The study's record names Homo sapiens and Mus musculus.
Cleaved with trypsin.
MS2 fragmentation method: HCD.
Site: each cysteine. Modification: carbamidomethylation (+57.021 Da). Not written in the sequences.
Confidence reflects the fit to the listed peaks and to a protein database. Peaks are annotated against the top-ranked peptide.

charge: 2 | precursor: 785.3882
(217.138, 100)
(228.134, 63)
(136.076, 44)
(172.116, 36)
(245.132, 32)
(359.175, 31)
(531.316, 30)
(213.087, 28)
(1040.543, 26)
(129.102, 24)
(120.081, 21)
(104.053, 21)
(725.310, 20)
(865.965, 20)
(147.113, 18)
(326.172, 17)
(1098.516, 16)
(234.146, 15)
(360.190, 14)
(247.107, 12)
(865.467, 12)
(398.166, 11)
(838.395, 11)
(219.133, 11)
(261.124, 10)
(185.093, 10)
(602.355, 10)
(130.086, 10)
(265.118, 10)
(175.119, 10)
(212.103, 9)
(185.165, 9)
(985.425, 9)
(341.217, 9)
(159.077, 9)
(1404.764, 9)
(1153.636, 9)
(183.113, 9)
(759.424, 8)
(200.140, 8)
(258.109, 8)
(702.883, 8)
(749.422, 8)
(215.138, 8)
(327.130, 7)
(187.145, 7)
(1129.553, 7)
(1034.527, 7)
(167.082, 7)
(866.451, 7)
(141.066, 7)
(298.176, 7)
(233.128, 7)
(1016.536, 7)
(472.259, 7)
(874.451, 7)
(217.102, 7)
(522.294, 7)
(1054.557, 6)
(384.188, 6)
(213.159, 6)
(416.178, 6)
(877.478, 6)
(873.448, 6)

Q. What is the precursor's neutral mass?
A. The calculation (m/z − 1.00728) × 2 returns 1568.762 Da.

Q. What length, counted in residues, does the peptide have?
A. It has 13 residues.

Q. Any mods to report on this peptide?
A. Yes, the peptide bears oxidation on M6.

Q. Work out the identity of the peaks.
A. y3 at 384.19; y6 at 725.31; y7 at 838.40; y8 at 985.43; y9 at 1098.52; b2 at 228.13; b3 at 359.18; b4 at 472.26; a2 at 200.14; internal-LPD at 326.17; imm. M at 104.05

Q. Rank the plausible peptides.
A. LNMIIM[+15.9949]LPDEHVE [99%]

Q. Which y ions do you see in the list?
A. y3, y6, y7, y8 and y9.

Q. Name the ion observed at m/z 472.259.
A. The peak at m/z 472.259 comes from b4, that is, the first 4 residues (LNMI), charge 1+.

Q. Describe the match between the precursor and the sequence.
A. We calculate m/z 785.3862, so the error is +2.5 ppm.